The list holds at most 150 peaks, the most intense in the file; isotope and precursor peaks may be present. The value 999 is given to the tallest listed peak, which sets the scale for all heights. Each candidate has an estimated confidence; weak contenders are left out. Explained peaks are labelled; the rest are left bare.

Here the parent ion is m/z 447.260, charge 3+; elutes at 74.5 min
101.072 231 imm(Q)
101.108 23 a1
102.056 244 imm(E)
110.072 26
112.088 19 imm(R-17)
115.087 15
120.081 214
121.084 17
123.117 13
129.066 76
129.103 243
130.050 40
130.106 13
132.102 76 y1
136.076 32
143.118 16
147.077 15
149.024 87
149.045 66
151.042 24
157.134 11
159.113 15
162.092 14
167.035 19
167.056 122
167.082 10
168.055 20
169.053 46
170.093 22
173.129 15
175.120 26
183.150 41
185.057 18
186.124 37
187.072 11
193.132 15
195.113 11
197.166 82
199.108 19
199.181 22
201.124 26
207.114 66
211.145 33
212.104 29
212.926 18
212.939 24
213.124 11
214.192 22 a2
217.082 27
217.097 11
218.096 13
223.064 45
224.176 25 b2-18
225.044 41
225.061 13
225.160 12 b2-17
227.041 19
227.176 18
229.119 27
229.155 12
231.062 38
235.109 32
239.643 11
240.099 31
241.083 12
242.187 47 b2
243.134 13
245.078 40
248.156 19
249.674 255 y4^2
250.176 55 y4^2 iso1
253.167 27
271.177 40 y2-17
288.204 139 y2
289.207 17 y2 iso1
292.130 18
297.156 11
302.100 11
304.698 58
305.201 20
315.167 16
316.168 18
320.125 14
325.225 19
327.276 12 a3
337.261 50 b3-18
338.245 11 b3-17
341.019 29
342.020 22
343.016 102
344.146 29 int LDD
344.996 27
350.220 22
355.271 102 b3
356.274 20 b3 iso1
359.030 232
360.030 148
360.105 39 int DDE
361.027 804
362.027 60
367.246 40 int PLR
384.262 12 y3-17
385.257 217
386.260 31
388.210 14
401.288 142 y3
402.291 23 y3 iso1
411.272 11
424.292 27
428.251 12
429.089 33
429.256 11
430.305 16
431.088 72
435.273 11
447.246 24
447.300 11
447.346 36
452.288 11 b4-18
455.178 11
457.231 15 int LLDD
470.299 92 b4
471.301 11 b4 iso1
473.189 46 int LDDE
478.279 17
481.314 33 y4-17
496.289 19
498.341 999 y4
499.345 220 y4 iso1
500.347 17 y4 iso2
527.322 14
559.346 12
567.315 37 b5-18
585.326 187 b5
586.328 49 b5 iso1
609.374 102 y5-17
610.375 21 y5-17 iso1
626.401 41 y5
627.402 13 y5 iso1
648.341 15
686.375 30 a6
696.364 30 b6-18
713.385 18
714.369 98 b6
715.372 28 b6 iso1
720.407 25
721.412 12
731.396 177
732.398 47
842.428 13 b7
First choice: KLLDDEQPLRL (very high)
Modifications: none | Chemical formula: C59H102N16O19 | Intensity explained: 45% | Backbone bonds with an ion: 9 of 10 | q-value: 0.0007 | From protein: Ras association domain-containing protein 1 (RASSF1, Q9NS23) | Position in protein: 262-272 | Protein's organism: Homo sapiens | Measured neutral mass: 1338.758 Da | Residues whose order the peaks leave open: K1-L2

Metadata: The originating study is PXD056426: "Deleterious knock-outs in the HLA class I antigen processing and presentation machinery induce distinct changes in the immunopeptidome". Derived from Homo sapiens. Recorded for this sample: strain: HAP1; material: cultured cells; extract: HLA class I immunopeptides (W6/32 immunoprecipitation). No protease was added before measurement. Spectra from Q Exactive HF, fragmentation method HCD.